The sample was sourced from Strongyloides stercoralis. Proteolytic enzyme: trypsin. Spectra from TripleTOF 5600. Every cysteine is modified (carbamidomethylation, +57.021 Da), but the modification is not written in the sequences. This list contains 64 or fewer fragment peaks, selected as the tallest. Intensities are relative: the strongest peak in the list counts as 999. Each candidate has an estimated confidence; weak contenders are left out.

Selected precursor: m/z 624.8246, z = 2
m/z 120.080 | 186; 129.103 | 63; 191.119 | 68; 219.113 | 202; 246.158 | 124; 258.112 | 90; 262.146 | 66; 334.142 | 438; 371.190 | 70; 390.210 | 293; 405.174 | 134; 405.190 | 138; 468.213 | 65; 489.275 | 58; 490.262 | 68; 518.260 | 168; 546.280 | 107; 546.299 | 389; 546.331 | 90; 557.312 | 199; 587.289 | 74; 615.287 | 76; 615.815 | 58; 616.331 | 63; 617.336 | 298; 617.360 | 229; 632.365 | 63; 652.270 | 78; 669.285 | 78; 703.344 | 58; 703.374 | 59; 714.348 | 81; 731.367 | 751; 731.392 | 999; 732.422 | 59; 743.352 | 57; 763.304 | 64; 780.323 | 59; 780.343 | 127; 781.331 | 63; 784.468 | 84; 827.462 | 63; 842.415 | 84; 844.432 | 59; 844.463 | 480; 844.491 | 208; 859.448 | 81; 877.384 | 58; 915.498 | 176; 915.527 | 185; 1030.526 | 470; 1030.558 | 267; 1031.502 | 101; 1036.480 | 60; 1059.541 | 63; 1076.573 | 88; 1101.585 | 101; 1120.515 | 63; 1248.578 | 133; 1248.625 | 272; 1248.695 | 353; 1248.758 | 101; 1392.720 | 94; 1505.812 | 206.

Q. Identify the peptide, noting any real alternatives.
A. {"FADALNAGVGASR": "firm, 99%"}

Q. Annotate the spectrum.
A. 120.080 -> imm. F, 191.119 -> a(2), 219.113 -> b(2), 334.142 -> b(3), 371.190 -> internal ADAL, 390.210 -> y(4), 405.174 -> b(4), 489.275 -> y(5), 490.262 -> a(5), 518.260 -> b(5), 546.299 -> y(6), 615.287 -> b(6)-NH3, 615.815 -> precursor-H2O^2, 617.336 -> y(7), 703.344 -> b(7), 714.348 -> y(8)-NH3, 731.367 -> y(8), 842.415 -> b(9)-NH3, 844.463 -> y(9), 915.498 -> y(10), 1030.526 -> y(11), 1248.625 -> precursor

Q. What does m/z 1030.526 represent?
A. Peak at m/z 1030.526, assigned y(11): the last 11 residues (DALNAGVGASR), charge 1+.

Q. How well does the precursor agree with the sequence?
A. The deviation from the calculated m/z of 624.8202 is +7.0 ppm.

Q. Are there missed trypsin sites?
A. Zero.

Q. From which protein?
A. Electron transfer flavoprotein subunit alpha (A0A0K0EJN5), residues 243 to 255; the same sequence is also encoded elsewhere (other genes: 1).